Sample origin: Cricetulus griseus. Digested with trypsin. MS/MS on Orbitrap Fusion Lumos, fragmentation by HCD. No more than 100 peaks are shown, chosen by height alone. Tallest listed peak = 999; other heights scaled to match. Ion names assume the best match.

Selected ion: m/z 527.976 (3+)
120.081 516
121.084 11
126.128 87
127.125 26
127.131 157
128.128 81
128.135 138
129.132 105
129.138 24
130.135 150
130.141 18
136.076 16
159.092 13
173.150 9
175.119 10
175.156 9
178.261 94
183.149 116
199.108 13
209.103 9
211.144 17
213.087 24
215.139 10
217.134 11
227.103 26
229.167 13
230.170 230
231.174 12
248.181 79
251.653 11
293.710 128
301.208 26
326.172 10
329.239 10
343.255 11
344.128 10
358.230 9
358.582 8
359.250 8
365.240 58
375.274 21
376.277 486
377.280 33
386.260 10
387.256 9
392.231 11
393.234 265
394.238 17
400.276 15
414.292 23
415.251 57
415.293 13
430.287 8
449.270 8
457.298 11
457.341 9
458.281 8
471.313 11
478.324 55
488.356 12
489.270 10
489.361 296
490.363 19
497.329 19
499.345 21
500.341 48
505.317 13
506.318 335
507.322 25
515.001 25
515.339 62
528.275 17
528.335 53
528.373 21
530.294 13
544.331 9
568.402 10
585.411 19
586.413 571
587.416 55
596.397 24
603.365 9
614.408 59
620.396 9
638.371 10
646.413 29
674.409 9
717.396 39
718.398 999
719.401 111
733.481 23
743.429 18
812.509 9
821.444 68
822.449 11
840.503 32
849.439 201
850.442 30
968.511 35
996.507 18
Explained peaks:
mz,ion
376.277,y1 +K[+229.1629]
489.361,y2 +I
586.413,y3 +P
293.710,y3 2+
733.481,y4 +F
393.234,b1 +[+229.1629]-Y
506.318,b2 +L
603.365,b3 +P
718.398,b4 +D
849.439,b5 +M
996.507,b6 +F
359.250,y1-NH3
568.402,y3-H2O
530.294,y7-NH3 2+
365.240,a1
478.324,a2
821.444,a5
968.511,a6
183.149,int LP-CO
211.144,int LP
213.087,int PD
326.172,int LPD
344.128,int PDM
120.081,immonium F
136.076,immonium Y
230.170,whole tag
126.128,tag reporter
127.125,tag reporter
127.131,tag reporter
128.128,tag reporter
128.135,tag reporter
129.132,tag reporter
129.138,tag reporter
130.135,tag reporter
130.141,tag reporter
121.084,immonium F M+1
231.174,whole tag M+1
377.280,y1 M+1
394.238,b1 M+1
490.363,y2 M+1
507.322,b2 M+1
587.416,y3 M+1
719.401,b4 M+1
822.449,a5 M+1
850.442,b5 M+1
Candidate: [+229.1629]-YLPDMFPIK[+229.1629]
Assignment confidence: 0.99
Modified residues: a TMT 6/10/11-plex tag on the N-terminus and a TMT 6/10/11-plex tag on K9; Elemental formula: C71[13C]8H122N12[15N]2O17S; Calculated mass: 1580.9042 Da; Explained intensity: 83%; From protein: Scavenger receptor class B member 1 (SCARB1, Q60417); Location: 194-202; Order not fixed by the main ion series: none